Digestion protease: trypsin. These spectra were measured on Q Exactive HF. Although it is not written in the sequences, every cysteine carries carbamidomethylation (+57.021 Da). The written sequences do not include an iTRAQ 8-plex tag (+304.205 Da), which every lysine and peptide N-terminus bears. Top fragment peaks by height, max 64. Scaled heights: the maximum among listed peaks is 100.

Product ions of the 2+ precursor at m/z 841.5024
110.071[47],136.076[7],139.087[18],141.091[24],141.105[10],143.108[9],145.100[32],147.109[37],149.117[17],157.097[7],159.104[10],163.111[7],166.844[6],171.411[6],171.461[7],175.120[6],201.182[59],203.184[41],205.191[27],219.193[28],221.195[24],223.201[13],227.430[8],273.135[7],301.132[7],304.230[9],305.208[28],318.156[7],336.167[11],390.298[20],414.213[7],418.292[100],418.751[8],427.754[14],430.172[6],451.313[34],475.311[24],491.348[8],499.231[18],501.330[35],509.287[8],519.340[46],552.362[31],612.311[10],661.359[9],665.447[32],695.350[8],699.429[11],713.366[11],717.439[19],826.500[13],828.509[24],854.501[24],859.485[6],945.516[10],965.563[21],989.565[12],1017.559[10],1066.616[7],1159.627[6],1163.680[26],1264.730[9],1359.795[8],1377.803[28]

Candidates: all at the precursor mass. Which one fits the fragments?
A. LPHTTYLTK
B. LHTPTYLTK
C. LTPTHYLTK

Result: C, LTPTHYLTK. b and y ion matches: 10 for A, 10 for B and 15 for C.

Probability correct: 99%
Matched peaks: [(110.071, "immonium H"), (136.076, "immonium Y"), (318.156, "int. PTH-H2O"), (336.167, "int. PTH"), (390.298, "a1"), (414.213, "int. HYL"), (418.292, "b1"), (418.751, "b5-H2O^2+"), (427.754, "b5^2+"), (451.313, "y1"), (491.348, "a2"), (499.231, "int. PTHY"), (501.330, "b2-H2O"), (509.287, "b6^2+"), (519.340, "b2"), (552.362, "y2"), (612.311, "int. PTHYL"), (665.447, "y3"), (699.429, "b4-H2O"), (717.439, "b4"), (826.500, "a5"), (828.509, "y4"), (854.501, "b5"), (965.563, "y5"), (989.565, "a6"), (1017.559, "b6"), (1066.616, "y6"), (1163.680, "y7"), (1264.730, "y8")]